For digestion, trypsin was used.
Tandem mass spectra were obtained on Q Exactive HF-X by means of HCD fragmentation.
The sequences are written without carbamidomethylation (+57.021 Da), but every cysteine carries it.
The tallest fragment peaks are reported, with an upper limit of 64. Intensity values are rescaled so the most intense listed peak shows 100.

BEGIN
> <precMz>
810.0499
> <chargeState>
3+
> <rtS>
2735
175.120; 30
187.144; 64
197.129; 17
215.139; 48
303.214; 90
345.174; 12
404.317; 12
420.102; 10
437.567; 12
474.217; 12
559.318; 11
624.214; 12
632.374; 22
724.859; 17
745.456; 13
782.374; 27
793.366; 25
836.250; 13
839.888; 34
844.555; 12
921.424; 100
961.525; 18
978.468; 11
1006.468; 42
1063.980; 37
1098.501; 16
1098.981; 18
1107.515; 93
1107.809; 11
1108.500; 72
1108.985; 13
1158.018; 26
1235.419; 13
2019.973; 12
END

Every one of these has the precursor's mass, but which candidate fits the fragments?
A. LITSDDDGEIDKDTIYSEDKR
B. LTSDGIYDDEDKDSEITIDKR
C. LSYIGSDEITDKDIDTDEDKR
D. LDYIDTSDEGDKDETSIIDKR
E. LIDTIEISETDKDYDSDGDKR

The answer is B, LTSDGIYDDEDKDSEITIDKR. A count of matched b and y ions gives 3 for A, 15 for B, 5 for C, 4 for D and 3 for E.

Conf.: 99%
Annotation: [(921.424, "y15^2"), (1107.515, "y19^2"), (303.214, "y2"), (187.144, "a2"), (215.139, "b2"), (1006.468, "y17^2"), (1063.980, "y18^2"), (839.888, "y14^2"), (175.120, "y1"), (782.374, "y13^2"), (1158.018, "y20^2"), (632.374, "y5"), (1098.981, "y19-NH3^2"), (961.525, "y8"), (724.859, "y12^2"), (197.129, "b2-H2O"), (1098.501, "y19-H2O^2"), (745.456, "y6"), (474.217, "b5")]